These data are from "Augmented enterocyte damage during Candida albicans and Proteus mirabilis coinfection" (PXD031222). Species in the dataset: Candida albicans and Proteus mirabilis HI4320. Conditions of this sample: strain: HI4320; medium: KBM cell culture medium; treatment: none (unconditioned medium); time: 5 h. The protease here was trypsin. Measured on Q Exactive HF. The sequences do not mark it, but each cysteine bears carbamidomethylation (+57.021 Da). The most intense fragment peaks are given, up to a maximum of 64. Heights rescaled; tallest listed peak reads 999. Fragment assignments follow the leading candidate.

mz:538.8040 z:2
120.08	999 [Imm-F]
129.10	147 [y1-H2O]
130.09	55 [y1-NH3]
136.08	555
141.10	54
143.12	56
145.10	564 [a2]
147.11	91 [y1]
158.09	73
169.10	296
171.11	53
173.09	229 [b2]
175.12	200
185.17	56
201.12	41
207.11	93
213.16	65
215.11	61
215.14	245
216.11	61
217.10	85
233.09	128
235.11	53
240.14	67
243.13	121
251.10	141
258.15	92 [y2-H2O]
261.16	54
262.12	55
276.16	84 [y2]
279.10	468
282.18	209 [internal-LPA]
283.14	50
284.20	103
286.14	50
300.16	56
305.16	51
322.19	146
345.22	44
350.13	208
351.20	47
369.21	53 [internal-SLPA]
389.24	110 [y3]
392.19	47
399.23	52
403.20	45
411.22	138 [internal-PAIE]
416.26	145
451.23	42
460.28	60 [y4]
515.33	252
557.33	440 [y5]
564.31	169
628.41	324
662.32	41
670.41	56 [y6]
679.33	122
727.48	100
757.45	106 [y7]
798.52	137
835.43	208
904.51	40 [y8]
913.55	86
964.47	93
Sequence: TAFSLPAIEK (0.99)
Modifications: none; Calculated monoisotopic mass: 1075.5914 Da; Backbone bonds with an ion: 8 of 9; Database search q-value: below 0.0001; Protein: Exported protein (PMI0007, B4F2V3); Residues: 25-34; Taxon: Proteus mirabilis; Observed mass: 1075.593 Da; Order taken from the database: T1-A2
Probably co-isolated: YDAVLVAIGR (2+, m/z 538.81): y1 175.12, b2 279.10, y3 345.22, b3 350.13, y4 416.26, y5 515.33, y6 628.41, y7 727.48, y8 798.52, y9 913.55